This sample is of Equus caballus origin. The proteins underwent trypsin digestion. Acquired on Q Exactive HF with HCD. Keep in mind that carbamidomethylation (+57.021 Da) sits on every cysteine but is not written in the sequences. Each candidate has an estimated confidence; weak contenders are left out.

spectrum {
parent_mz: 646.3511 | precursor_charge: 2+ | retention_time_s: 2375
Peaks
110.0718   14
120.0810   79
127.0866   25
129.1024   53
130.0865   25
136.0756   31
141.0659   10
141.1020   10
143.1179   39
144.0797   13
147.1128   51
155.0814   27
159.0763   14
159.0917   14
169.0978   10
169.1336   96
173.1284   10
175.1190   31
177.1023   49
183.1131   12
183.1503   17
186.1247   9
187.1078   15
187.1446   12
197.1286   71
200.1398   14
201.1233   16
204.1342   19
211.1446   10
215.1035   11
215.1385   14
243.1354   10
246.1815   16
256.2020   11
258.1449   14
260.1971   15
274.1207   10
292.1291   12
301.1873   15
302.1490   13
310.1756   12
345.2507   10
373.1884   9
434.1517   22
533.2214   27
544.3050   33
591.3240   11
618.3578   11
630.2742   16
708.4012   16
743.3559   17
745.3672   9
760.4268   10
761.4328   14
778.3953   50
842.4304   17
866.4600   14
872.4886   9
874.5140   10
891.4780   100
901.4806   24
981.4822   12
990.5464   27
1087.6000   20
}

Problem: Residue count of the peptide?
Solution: 11 residues in total.

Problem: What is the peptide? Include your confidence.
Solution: {"GFPVICCIVVK": 0.99}

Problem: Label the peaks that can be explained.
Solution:
  147.1128 y1
  246.1815 y2
  345.2507 y3
  778.3953 y6
  891.4780 y7
  990.5464 y8
  1087.6000 y9
  544.3050 y9++
  302.1490 b3
  129.1024 y1-H2O
  130.0865 y1-NH3
  177.1023 a2
  373.1884 internal VIC
  434.1517 internal ICC
  533.2214 internal VICC
  630.2742 internal PVICC
  743.3559 internal PVICCI
  120.0810 imm. F

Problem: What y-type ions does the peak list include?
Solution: y1, y2, y3, y6, y7, y8 and y9.

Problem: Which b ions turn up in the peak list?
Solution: b3.

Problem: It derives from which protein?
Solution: Propionate--CoA ligase (ACSS2, A0A9L0SS95), residues 246 to 256.

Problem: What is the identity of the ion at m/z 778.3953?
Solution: Peak at m/z 778.3953, assigned y6: the last 6 residues (CCIVVK), charge 1+.